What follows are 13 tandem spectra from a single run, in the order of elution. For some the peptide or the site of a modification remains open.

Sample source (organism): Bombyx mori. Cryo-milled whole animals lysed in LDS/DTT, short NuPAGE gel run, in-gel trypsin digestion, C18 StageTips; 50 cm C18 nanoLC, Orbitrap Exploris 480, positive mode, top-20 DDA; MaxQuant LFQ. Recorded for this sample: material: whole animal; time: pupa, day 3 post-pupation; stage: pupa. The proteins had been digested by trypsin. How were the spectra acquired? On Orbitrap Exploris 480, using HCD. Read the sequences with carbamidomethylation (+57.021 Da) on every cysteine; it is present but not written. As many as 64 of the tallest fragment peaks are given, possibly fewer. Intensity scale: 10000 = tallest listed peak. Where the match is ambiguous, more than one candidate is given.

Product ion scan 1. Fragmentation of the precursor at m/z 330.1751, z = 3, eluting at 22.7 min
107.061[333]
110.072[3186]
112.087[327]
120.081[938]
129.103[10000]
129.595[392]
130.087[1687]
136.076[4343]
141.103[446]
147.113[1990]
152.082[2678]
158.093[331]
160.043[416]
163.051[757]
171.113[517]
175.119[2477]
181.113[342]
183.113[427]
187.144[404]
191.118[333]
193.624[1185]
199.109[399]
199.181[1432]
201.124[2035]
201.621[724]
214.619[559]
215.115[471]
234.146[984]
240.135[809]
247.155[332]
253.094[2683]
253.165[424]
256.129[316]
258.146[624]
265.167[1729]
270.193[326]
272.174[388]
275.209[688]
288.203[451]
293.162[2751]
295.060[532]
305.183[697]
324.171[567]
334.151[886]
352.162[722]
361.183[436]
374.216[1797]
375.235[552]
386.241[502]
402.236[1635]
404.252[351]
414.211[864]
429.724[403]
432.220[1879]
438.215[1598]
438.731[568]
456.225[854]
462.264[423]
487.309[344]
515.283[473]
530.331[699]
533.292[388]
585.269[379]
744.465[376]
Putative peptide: [+42.0106]-HLYEEKK
Posterior probability: 80%
Lower-ranked matches: none close
Annotation:
ion	m/z
y1-H2O	129.103
Imm-Y	136.076
Imm-H	110.072
b2	293.162
a1	152.082
y1	147.113
a2	265.167
y1-NH3	130.087
b3-H2O	438.215
y3-H2O²⁺	193.624
b3	456.225
y2	275.209
y4-H2O²⁺	258.146
precursor-H2O³⁺	324.171
y3-H2O	386.241
y4-H2O	515.283
y2-NH3²⁺	129.595
y4	533.292
b4	585.269
y3	404.252

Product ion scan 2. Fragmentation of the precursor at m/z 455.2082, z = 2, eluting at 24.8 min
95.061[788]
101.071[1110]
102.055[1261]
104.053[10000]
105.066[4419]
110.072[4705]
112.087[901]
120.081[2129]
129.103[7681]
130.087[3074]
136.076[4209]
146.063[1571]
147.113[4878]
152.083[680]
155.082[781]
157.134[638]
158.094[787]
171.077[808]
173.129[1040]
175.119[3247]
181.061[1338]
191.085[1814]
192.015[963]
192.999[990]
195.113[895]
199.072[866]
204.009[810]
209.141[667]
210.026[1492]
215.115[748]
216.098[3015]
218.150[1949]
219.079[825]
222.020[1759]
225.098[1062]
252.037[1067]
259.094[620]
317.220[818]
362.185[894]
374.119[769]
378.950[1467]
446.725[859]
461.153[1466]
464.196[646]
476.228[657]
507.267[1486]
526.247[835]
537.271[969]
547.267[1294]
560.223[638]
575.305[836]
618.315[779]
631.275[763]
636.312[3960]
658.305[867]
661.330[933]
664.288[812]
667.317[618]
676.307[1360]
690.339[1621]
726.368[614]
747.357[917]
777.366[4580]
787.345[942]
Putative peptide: MSDEEVAK picked at isotope +1
Posterior probability: 99%
Lower-ranked matches: none close
Modifications: none
Elemental formula: C36H61N9O16S
Theoretical neutral mass: 907.3957 Da
Annotation:
ion	m/z
Imm-M	104.053
y1-H2O	129.103
y1	147.113
y7	777.366
y1-NH3	130.087
y2	218.150
a2	191.085
y6	690.339
int(SDEE)	461.153
Imm-E	102.055
y5	575.305
b2	219.079
y3	317.220
int(DEE)	374.119

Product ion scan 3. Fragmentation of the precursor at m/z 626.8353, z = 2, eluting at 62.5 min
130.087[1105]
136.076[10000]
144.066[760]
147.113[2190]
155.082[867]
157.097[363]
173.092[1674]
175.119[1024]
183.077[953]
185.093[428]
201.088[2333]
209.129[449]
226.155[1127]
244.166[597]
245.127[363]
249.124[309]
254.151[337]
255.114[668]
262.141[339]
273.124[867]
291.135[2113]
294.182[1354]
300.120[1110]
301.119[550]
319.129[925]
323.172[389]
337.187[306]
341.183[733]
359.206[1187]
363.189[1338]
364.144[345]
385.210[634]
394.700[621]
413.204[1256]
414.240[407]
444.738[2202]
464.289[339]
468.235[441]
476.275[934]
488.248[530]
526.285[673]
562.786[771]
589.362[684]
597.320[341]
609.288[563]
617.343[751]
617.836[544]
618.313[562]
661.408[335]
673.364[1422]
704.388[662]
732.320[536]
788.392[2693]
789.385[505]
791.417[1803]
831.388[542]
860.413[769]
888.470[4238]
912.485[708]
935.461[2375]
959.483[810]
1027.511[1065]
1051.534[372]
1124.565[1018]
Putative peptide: KPN[+0.9840]GVYEAVFK
Posterior probability: 99%
Lower-ranked matches: none close
Modifications: deamidation on N3
Elemental formula: C59H89N13O17
Theoretical neutral mass: 1251.6499 Da
Annotation:
ion	m/z
Imm-Y	136.076
y1	147.113
y2	294.182
b2	226.155
y1-NH3	130.087
y9	1027.511
y10	1124.565
b9	959.483
y10²⁺	562.786
b8	860.413
b3	341.183
y8	912.485
b7	789.385
b2-NH3	209.129
b3-H2O	323.172
y4	464.289

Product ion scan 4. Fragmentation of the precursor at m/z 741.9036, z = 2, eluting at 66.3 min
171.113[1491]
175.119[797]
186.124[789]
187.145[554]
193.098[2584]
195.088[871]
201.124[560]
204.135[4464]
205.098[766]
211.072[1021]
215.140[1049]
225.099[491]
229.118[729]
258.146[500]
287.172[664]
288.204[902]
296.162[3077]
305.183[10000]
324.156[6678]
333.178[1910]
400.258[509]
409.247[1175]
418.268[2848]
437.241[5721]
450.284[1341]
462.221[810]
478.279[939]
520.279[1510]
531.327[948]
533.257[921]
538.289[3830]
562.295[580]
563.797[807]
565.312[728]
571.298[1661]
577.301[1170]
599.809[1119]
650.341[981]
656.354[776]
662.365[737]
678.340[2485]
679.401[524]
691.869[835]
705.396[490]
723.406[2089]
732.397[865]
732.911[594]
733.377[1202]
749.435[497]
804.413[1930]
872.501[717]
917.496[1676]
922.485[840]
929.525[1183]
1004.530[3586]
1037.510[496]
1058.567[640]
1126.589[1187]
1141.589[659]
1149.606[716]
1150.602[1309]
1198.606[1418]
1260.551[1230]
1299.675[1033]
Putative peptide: VALGHSIASLAEGEK picked at isotope +1
Posterior probability: 99%
Lower-ranked matches: none close
Modifications: none
Elemental formula: C64H108N18O22
Theoretical neutral mass: 1480.7886 Da
Annotation:
ion	m/z
y10	1004.530
y8	804.413
y3	333.178
y9	917.496
y11²⁺	571.298
b2	171.113
y12	1198.606
a5	450.284
y7	733.377
y12²⁺	599.809
b5	478.279
y5	533.257
precursor-H2O²⁺	732.397
y14²⁺	691.869
y4	462.221
y13²⁺	656.354
b6	565.312
y11	1141.589
y11-H2O²⁺	562.295
y2-H2O	258.146
b8	749.435

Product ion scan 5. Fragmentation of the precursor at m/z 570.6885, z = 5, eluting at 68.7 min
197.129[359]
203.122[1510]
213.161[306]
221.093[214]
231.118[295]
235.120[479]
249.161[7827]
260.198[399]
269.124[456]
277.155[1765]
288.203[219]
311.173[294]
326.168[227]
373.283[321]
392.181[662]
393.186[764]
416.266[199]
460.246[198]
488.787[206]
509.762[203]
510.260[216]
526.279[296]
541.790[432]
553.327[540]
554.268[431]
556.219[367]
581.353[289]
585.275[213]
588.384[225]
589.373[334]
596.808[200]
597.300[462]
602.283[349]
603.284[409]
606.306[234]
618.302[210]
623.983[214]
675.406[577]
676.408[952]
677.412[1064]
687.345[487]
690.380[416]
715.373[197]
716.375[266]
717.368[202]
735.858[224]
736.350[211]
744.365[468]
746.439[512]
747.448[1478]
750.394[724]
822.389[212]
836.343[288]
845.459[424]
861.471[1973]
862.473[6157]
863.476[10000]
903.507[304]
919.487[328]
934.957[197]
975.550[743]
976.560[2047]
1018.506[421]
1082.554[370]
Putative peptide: VMPVPHYGVPGNINYQYTQHHQIR picked at isotope +1
Posterior probability: 90%
Lower-ranked matches: none close
Modifications: none
Elemental formula: C129H190N38O34S
Theoretical neutral mass: 2847.4027 Da
Annotation:
ion	m/z
a2	203.122
y4	553.327
y10²⁺	687.345
y11²⁺	744.365
y9-NH3²⁺	597.300
y8²⁺	541.790
y5	690.380
y8	1082.554
y7	919.487
b2	231.118
y11-NH3²⁺	735.858
y2	288.203
y9-H2O²⁺	596.808
y3	416.266
y7²⁺	460.246
y15²⁺	934.957

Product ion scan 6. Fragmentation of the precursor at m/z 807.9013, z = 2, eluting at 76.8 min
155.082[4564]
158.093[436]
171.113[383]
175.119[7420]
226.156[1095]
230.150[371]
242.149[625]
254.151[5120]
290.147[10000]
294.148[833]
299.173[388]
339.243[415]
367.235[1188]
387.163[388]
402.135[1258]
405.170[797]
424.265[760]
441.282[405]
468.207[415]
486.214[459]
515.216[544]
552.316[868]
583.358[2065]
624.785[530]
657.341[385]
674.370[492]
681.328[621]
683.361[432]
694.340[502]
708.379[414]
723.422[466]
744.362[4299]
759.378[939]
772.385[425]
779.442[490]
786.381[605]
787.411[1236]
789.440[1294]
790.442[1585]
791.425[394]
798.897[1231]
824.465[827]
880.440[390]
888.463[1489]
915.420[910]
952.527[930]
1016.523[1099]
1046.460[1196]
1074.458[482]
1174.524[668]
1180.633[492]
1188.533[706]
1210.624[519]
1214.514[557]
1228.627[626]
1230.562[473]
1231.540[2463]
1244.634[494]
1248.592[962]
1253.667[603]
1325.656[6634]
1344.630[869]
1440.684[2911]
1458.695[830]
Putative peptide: [+26.0157]-AGVLGQMEELRDDR
Posterior probability: 90%
Lower-ranked matches: none close
Modifications: an acetaldehyde adduct on the N-terminus
Theoretical neutral mass: 1613.7832 Da
Annotation:
ion	m/z
y2	290.147
y1	175.119
b12	1325.656
b3	254.151
b2	155.082
b13	1440.684
y10-NH3	1231.540
precursor-H2O²⁺	798.897
y8-NH3	1046.460
b4	367.235
a3	226.156
y13²⁺	759.378
y7-NH3	915.420
y11-NH3	1344.630
b6	552.316
y3	405.170
y9-NH3	1174.524
y11²⁺	681.328
y6-NH3	786.381
y10²⁺	624.785
b11	1210.624
y10-H2O	1230.562
y1-NH3	158.093
b7	683.361
y3-H2O	387.163
int(LGQ)	299.173
int(LG)	171.113

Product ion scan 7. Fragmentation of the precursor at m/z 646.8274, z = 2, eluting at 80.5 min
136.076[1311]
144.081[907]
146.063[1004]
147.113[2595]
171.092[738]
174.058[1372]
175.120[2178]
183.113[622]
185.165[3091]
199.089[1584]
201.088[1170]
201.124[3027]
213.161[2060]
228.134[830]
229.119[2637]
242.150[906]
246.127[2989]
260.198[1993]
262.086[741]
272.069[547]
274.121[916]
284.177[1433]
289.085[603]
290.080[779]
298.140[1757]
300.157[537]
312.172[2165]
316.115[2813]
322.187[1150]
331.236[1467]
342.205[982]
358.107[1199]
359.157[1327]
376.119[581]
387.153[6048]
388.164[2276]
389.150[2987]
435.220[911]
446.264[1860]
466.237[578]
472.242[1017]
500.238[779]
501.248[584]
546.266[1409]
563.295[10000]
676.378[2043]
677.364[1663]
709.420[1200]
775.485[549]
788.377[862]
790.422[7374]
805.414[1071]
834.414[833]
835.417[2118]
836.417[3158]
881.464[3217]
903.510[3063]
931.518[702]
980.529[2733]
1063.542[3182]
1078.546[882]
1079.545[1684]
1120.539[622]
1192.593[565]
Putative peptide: VECINLPGSFR picked at isotope +1
Posterior probability: 99%
Lower-ranked matches: none close
Modifications: only the fixed ones
Elemental formula: C56H90N16O17S
Theoretical neutral mass: 1290.6391 Da
Annotation:
ion	m/z
y5	563.295
y7	790.422
y9	1063.542
y8	903.510
a2	201.124
b3	389.150
b2	229.119
int(CIN)	388.164
y1	175.120
y6	676.378
y5-NH3	546.266
y2	322.187
int(CINL)	501.248
y4	466.237
y10	1192.593

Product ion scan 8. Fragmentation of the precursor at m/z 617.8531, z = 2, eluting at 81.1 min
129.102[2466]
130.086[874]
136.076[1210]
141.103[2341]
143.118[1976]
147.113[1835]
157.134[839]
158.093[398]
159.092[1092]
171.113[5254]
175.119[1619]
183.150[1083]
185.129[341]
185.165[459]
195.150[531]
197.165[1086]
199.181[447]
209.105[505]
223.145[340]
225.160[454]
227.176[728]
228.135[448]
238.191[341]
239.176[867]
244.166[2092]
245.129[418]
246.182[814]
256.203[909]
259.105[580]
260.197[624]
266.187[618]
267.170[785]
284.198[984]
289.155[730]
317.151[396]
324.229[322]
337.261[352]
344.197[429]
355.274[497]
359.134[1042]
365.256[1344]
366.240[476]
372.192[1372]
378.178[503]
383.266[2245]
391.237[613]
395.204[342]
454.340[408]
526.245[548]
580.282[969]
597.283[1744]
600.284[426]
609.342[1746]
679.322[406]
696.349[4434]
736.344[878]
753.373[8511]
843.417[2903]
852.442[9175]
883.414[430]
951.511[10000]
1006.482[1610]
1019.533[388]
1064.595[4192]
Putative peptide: [+42.0106]-KLVVGVAMYGR
Posterior probability: 90%
Lower-ranked matches: none close
Modifications: acetylation on the N-terminus
Elemental formula: C56H95N15O14S
Theoretical neutral mass: 1233.6904 Da
Annotation:
ion	m/z
y9	951.511
y8	852.442
y7	753.373
b1	171.113
y6	696.349
y10	1064.595
b3	383.266
a1	143.118
precursor-NH3²⁺	609.342
y5	597.283
y1	175.119
b3-H2O	365.256
Imm-Y	136.076
b2	284.198
a2	256.203
y7-NH3	736.344
b2-NH3	267.170
b2-H2O	266.187
y4	526.245
y3-NH3	378.178
a3	355.274
b3-NH3	366.240
int(GVA)	228.135
y6-NH3	679.322
y1-NH3	158.093
y3	395.204

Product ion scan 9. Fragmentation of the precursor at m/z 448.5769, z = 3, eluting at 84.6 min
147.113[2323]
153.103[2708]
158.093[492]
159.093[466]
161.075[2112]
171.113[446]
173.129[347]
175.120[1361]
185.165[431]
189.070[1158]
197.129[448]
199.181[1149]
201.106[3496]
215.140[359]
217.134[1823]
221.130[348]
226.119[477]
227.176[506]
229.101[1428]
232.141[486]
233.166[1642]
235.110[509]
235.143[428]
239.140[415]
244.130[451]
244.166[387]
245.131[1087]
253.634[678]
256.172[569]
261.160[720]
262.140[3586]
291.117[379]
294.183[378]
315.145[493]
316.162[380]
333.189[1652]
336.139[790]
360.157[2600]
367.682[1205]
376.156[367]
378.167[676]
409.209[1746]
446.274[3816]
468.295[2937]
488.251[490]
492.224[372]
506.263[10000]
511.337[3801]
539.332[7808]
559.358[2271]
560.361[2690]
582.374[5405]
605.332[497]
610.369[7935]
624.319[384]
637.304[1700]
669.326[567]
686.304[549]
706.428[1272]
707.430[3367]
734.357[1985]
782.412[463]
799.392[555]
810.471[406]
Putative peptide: [+42.0106]-RVLGAAPMPFDK
Posterior probability: 75%
Lower-ranked matches: none close
Annotation:
ion	m/z
y4	506.263
b6	610.369
b5	539.332
a6	582.374
a5	511.337
y2	262.140
int(PM-CO)	201.106
b4	468.295
int(PFD)	360.157
y1	147.113
y6	734.357
int(PF-CO)	217.134
y3	409.209
y5	637.304
int(PM)	229.101
y6²⁺	367.682
int(PF)	245.131
y4²⁺	253.634
y4-H2O	488.251
y2-H2O	244.130
int(LG)	171.113

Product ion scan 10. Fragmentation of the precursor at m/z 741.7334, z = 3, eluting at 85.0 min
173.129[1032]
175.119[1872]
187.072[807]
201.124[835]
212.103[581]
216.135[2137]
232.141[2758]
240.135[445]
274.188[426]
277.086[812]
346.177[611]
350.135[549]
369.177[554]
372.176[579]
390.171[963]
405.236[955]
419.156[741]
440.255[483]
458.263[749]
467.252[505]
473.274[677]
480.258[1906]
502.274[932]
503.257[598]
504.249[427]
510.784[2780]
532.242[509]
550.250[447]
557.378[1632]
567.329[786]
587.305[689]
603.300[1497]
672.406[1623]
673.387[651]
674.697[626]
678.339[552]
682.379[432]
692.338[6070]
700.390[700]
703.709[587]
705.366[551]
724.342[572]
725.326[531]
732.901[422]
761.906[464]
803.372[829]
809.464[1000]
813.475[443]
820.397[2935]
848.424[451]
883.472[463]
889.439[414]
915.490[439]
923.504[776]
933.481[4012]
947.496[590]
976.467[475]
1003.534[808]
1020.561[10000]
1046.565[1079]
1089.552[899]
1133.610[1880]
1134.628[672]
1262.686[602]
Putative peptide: ISKEELLM[+15.9949]EIPNHDALVVR picked at isotope +1
Posterior probability: 99%
Lower-ranked matches: none close
Modifications: oxidation on M8
Elemental formula: C97H164N26O31S
Theoretical neutral mass: 2221.1777 Da
Annotation:
ion	m/z
y9	1020.561
y9²⁺	510.784
int(SK)	216.135
y1	175.119
y5	557.378
y6	672.406
a2	173.129
y7	809.464
int(LM[+15.9949]E)	390.171
y7²⁺	405.236
y9-NH3²⁺	502.274
b9	1089.552
b2	201.124
int(M[+15.9949]E)	277.086
y9-NH3	1003.534
int(DA)	187.072
y10²⁺	567.329
y8	923.504
b4	458.263
b6	700.390
b5	587.305
y17³⁺	674.697
y11	1262.686
int(ELLM[+15.9949])	503.257
y16²⁺	947.496
y18³⁺	703.709
int(PN)	212.103
int(EEL)	372.176
y12²⁺	705.366
b4-H2O	440.255
y13²⁺	761.906
b7	813.475
y16-CH4SO²⁺	915.490
b6-H2O	682.379
y2	274.188

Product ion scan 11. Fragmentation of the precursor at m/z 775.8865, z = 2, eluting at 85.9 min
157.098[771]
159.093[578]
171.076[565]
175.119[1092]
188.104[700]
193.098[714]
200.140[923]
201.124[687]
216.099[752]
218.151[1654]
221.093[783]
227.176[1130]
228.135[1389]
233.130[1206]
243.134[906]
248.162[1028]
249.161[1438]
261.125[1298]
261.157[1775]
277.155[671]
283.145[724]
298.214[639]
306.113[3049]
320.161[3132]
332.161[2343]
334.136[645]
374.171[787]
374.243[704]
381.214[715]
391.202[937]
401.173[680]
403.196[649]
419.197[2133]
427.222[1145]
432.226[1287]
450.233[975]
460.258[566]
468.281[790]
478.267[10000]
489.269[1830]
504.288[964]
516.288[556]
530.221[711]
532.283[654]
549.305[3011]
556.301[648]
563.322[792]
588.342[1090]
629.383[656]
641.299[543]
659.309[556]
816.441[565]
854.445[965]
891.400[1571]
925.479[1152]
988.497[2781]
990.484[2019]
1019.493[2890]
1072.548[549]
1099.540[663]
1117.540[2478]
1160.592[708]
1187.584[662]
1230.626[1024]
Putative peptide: VGYLEGDDIVDINK picked at isotope +1
Posterior probability: 90%
Lower-ranked matches: none close
Modifications: none
Elemental formula: C68H108N16O25
Theoretical neutral mass: 1548.7672 Da
Annotation:
ion	m/z
b3	320.161
y9	988.497
y10	1117.540
y4	489.269
y2	261.157
y5	588.342
y11	1230.626
b2	157.098
y3	374.243
y10-H2O	1099.540
y7	816.441

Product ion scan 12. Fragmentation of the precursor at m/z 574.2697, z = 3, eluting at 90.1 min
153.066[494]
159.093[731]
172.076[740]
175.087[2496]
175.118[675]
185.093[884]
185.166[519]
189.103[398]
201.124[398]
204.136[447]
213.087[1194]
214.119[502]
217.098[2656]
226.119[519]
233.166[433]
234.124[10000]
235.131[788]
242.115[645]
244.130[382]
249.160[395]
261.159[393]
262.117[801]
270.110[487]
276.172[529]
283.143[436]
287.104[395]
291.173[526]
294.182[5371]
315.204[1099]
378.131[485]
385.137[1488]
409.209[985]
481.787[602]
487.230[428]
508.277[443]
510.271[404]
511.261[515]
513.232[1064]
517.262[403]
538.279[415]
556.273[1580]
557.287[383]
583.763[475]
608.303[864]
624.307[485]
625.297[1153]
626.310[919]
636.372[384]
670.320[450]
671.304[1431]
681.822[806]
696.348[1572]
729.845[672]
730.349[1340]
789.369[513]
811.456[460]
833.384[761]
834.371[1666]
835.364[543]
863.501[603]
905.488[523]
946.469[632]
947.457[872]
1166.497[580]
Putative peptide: NFPDGDKLYN[+0.9840]FDFK
Posterior probability: 98%
Lower-ranked matches: none close
Modifications: deamidation on N10
Elemental formula: C81H109N17O25
Theoretical neutral mass: 1719.7781 Da
Annotation:
ion	m/z
a2	234.124
y2	294.182
y6	834.371
y4	556.273
int(PDGD)	385.137
y5	671.304
y12²⁺	730.349
int(PD)	213.087
int(PDGDK)	513.232
y3	409.209
int(PD-CO)	185.093
y7	947.457
y11²⁺	681.822
b2	262.117
y2-H2O	276.172
int(PDG)	270.110
int(N[+0.9840]FD)	378.131
y10²⁺	624.307
y12³⁺	487.230
y8²⁺	538.279
int(DK)	244.130

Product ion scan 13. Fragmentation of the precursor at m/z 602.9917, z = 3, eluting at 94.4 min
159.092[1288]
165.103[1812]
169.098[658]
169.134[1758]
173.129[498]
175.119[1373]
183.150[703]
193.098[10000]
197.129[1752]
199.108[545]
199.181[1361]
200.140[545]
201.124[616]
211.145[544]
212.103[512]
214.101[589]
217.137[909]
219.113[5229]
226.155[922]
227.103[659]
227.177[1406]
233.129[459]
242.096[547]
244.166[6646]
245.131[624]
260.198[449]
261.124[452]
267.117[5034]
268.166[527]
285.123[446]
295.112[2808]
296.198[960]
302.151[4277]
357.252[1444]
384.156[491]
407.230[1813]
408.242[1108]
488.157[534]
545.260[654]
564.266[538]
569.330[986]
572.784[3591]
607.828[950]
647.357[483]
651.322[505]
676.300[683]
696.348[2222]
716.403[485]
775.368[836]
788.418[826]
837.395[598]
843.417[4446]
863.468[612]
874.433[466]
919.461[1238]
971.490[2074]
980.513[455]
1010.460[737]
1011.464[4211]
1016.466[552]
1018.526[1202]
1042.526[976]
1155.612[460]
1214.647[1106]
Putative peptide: YMILAPVVMTAEKDPK picked at isotope +1
Posterior probability: 80%
Lower-ranked matches: none close
Annotation:
ion	m/z
y2	244.166
a2	267.117
b2	295.112
y8	919.461
y11	1214.647
int(PVV)	296.198
y11²⁺	607.828
y2-H2O	226.155
y7	788.418
int(APV)	268.166